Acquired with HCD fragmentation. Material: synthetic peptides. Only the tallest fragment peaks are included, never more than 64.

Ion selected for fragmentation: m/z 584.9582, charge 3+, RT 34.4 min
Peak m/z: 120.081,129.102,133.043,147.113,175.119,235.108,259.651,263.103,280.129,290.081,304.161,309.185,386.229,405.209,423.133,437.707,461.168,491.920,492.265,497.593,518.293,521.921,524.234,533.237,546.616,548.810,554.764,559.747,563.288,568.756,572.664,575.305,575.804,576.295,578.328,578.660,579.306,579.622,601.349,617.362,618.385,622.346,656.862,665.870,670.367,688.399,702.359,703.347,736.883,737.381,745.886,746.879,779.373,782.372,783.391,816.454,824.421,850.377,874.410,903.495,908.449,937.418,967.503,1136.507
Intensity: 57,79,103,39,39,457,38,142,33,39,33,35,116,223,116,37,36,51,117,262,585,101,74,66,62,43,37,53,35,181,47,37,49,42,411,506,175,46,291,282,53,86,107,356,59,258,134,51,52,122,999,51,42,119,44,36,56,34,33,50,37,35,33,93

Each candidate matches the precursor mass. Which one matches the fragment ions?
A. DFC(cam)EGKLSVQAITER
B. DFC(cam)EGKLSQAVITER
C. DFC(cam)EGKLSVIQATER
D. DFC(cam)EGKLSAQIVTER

Answer: B
Per candidate, the matched b and y ions number 14 for A, 19 for B, 12 for C and 16 for D.

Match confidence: almost certain
Fragment annotation:
ion	m/z
imm(F)	120.08
imm(C(cam))	133.04
y1	175.12
a2	235.11
y4(2+)	259.65
b2	263.10
int C(cam)E	290.08
y2	304.16
y5(2+)	309.19
y3	405.21
b3	423.13
y13(3+)	497.59
y4	518.29
b9-H2O(2+)	524.23
b9(2+)	533.24
y14(3+)	546.62
b10-H2O(2+)	559.75
b10(2+)	568.76
y11(2+)	601.35
y5	617.36
y12-H2O(2+)	656.86
y12(2+)	665.87
y6	688.40
y13-H2O(2+)	736.88
y13(2+)	745.89
y7	816.45
b7	850.38
y8	903.50
b10	1136.51